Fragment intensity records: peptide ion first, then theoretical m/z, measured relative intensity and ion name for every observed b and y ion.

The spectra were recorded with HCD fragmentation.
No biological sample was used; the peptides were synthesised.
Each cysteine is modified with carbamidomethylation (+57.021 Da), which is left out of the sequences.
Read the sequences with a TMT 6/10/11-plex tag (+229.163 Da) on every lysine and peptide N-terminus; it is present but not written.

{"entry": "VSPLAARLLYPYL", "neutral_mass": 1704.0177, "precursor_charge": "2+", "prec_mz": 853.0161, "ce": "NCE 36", "msms": [[132.102,10,"y1"],[295.165,240,"y2"],[329.239,999,"b1"],[392.218,480,"y3"],[416.271,619,"b2"],[462.795,280,"b7^2"],[513.323,10,"b3"],[519.337,90,"b8^2"],[555.281,110,"y4"],[575.879,250,"b9^2"],[626.407,160,"b4"],[657.411,360,"b10^2"],[697.445,200,"b5"],[705.937,140,"b11^2"],[768.482,80,"b6"],[787.469,140,"b12^2"],[924.583,20,"b7"],[937.551,20,"y7"],[1008.588,50,"y8"],[1037.667,10,"b8"],[1079.625,60,"y9"],[1150.751,60,"b9"],[1192.709,30,"y10"],[1289.762,330,"y11"],[1313.814,130,"b10"],[1376.794,470,"y12"]]}

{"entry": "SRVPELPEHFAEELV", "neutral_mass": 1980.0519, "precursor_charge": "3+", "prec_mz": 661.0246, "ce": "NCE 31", "msms": [[118.086,106,"y1"],[231.170,255,"y2"],[237.155,21,"b2^2"],[399.737,64,"b5^2"],[456.279,85,"b6^2"],[504.806,21,"b7^2"],[569.327,531,"b8^2"],[637.856,999,"b9^2"],[711.391,276,"b10^2"],[746.909,191,"b11^2"],[798.467,43,"b5"],[811.430,191,"b12^2"],[875.952,319,"b13^2"],[911.551,43,"b6"],[932.494,21,"b14^2"],[1137.646,43,"b8"]]}

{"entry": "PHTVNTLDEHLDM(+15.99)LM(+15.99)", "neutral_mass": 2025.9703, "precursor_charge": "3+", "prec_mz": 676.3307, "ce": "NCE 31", "msms": [[166.053,999,"y1"],[232.645,120,"b2^2"],[279.137,310,"y2"],[283.168,410,"b3^2"],[332.703,130,"b4^2"],[389.724,390,"b5^2"],[426.173,30,"y3"],[440.248,220,"b6^2"],[464.282,190,"b2"],[541.200,20,"y4"],[554.303,110,"b8^2"],[565.330,190,"b3"],[618.825,70,"b9^2"],[664.398,180,"b4"],[687.354,280,"b10^2"],[743.896,90,"b11^2"],[778.441,70,"b5"],[801.410,529,"b12^2"],[874.927,430,"b13^2"],[879.489,30,"b6"],[931.469,60,"b14^2"],[992.573,30,"b7"],[1035.412,50,"y8"],[1107.600,80,"b8"],[1236.642,60,"b9"]]}

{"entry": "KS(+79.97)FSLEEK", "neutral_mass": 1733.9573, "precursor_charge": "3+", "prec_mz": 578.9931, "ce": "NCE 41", "msms": [[294.218,589,"b1^2"],[376.276,999,"y1"],[377.717,240,"b2^2"],[451.251,30,"b3^2"],[494.767,20,"b4^2"],[505.318,769,"y2"],[587.428,170,"b1"],[615.830,30,"b6^2"],[634.361,579,"y3"],[680.352,30,"b7^2"],[747.445,310,"y4"],[754.426,40,"b2"],[834.477,280,"y5"],[981.545,170,"y6"]]}